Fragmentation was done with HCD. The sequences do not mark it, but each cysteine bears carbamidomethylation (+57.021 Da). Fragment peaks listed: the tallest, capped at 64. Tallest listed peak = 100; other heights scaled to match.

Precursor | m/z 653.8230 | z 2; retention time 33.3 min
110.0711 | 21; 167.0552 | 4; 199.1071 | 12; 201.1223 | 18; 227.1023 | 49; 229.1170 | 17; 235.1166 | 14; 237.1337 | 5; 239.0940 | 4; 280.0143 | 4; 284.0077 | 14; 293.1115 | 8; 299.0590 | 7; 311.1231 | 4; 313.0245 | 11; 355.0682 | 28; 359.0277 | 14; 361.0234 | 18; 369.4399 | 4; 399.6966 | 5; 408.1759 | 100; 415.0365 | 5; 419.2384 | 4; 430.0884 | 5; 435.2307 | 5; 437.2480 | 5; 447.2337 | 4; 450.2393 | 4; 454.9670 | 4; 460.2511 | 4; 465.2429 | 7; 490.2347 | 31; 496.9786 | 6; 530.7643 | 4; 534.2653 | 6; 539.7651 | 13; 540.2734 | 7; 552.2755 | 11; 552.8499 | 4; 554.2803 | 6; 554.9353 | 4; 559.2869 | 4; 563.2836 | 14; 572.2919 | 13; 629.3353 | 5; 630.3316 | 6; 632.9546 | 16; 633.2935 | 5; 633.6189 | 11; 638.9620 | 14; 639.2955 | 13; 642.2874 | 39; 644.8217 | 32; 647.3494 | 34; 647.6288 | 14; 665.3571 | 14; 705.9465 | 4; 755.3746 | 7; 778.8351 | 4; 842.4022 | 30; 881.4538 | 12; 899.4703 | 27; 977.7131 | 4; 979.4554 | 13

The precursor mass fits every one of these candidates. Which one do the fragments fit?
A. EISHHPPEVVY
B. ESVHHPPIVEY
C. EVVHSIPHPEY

Choice C, EVVHSIPHPEY.

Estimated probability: 0.99
Labelled peaks: y2 = 311.1231 | y3 = 408.1759 | y5 = 642.2874 | y6 = 755.3746 | y7 = 842.4022 | y8 = 979.4554 | y8++ = 490.2347 | y9++ = 539.7651 | b2 = 229.1170 | b4 = 465.2429 | b5 = 552.2755 | b6 = 665.3571 | b8 = 899.4703 | b8++ = 450.2393 | b10++ = 563.2836 | y2-H2O = 293.1115 | y9-H2O++ = 530.7643 | b4-H2O = 447.2337 | b5-H2O = 534.2653 | b6-H2O = 647.3494 | b8-H2O = 881.4538 | b10-H2O++ = 554.2803 | a2 = 201.1223 | a4 = 437.2480 | precursor-H2O++ = 644.8217 | internal PE-CO = 199.1071 | internal PE = 227.1023 | internal PH = 235.1166 | internal VH = 237.1337 | internal HSIP = 435.2307 | H immonium = 110.0711